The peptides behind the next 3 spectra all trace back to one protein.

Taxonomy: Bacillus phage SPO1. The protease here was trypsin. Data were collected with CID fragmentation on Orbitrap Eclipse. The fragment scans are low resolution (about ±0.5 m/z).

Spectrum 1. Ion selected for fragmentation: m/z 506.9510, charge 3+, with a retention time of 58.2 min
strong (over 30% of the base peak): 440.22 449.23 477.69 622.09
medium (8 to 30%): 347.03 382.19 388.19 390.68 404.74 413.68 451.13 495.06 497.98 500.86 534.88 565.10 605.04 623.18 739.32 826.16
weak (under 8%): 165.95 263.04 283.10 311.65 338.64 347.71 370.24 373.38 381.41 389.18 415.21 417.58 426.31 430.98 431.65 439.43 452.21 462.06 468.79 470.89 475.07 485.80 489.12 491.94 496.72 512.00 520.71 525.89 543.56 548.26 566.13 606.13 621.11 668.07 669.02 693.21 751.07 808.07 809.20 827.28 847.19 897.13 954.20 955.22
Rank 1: (+304.21)-SFEASAGNK(+304.21) (confident)
Explained peaks:
440.22: b6-H2O(2+)
477.69: b7(2+)
449.23: b6(2+)
622.09: y3
500.86: precursor-H2O(3+)
404.74: b5-H2O(2+)
451.13: y1
565.10: y2
534.88: b8(2+)
605.04: y3-NH3
413.68: b5(2+)
739.32: b4
347.03: y4(2+)
623.18: y3 13C
390.68: y5(2+)
826.16: b5
283.10: y2(2+)
311.65: y3(2+)
668.07: b3
566.13: y2 13C
954.20: b7
606.13: y3-NH3 13C
452.21: y1 13C
897.13: b6
669.02: b3 13C
693.21: y4
827.28: b5 13C
955.22: b7 13C

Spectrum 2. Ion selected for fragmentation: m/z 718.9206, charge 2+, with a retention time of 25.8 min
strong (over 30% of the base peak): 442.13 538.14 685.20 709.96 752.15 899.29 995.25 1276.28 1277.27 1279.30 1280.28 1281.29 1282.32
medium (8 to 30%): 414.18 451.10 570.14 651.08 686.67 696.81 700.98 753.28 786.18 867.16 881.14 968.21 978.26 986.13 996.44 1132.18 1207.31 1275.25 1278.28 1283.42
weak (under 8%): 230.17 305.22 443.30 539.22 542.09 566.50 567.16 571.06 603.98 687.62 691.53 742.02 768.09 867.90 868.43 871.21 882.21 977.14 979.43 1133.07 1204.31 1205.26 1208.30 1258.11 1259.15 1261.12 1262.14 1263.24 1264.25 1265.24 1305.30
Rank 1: (+304.21)-HQDTISK(+304.21) (confident)
Explained peaks:
685.20: b3
752.15: y4
538.14: y2
995.25: y6
709.96: precursor-H2O(2+)
899.29: b5
442.13: b1
867.16: y5
451.10: y1
570.14: b2
978.26: y6-NH3
786.18: b4
753.28: y4 13C
651.08: y3
414.18: a1
968.21: b6-H2O
996.44: y6 13C
539.22: y2 13C
542.09: a2
871.21: a5
979.43: y6-NH3 13C
443.30: b1 13C
571.06: b2 13C

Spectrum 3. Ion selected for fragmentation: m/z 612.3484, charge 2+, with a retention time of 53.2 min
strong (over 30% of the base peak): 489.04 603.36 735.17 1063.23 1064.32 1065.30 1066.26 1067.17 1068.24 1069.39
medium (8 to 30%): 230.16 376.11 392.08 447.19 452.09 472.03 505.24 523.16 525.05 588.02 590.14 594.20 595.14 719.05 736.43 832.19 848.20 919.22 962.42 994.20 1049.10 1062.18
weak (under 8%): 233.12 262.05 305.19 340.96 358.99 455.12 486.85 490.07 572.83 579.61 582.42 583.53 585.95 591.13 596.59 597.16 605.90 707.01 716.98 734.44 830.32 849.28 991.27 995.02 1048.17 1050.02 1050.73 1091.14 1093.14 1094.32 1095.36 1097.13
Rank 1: (+304.21)-SITELNSR (confident)
Explained peaks:
489.04: y4
735.17: b4
603.36: precursor-H2O(2+)
848.20: b5
962.42: b6
719.05: y6
832.19: y7
392.08: b1
505.24: b2
376.11: y3
472.03: y4-NH3
588.02: b3-H2O
490.07: y4 13C
358.99: y3-NH3
262.05: y2
849.28: b5 13C
830.32: b5-H2O

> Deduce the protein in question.
Gp3.3 (3.3, B6V2N6).

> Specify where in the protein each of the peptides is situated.
HQDTISK (113-119), SITELNSR (155-162), SFEASAGNK (184-192).

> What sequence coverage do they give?
Together they cover 24 out of 244 residues (10%).